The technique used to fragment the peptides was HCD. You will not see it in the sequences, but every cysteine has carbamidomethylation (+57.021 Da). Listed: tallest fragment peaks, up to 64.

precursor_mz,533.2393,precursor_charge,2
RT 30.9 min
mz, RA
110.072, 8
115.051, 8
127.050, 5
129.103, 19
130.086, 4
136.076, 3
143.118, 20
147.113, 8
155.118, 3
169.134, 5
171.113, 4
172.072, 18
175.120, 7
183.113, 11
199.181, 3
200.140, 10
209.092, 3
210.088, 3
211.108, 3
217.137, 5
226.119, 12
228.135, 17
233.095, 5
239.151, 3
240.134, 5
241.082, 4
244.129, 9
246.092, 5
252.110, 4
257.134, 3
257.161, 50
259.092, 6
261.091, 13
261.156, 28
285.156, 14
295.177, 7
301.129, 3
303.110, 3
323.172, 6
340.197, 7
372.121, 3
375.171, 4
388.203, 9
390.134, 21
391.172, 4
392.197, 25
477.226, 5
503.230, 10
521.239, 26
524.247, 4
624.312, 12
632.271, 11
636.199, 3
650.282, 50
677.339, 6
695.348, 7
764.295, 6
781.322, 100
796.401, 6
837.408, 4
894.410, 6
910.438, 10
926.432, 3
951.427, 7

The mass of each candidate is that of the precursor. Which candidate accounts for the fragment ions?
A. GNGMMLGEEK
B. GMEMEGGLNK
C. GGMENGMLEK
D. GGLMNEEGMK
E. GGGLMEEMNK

It's E: GGGLMEEMNK. The number of matched b and y ions is 3 for A, 2 for B, 4 for C, 4 for D and 11 for E.

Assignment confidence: 99%
Fragment assignments: y6 781.322, y5 650.282, a4 257.161, y2 261.156, y4 521.239, y3 392.197, internal MEE 390.134, internal GL-28 143.118, y1-18 129.103, b3 172.072, internal GGL 228.135, b4 285.156, internal ME 261.091, y5-18 632.271, y4-18 503.230, y2-17 244.129, b2 115.051, y1 147.113, y8 951.427, internal EE 259.092, y7 894.410, y6-17 764.295, internal ME-28 233.095, internal MN 246.092, y1-17 130.086, y3-17 375.171, internal GL 171.113, internal EE-18 241.082, internal MEE-18 372.121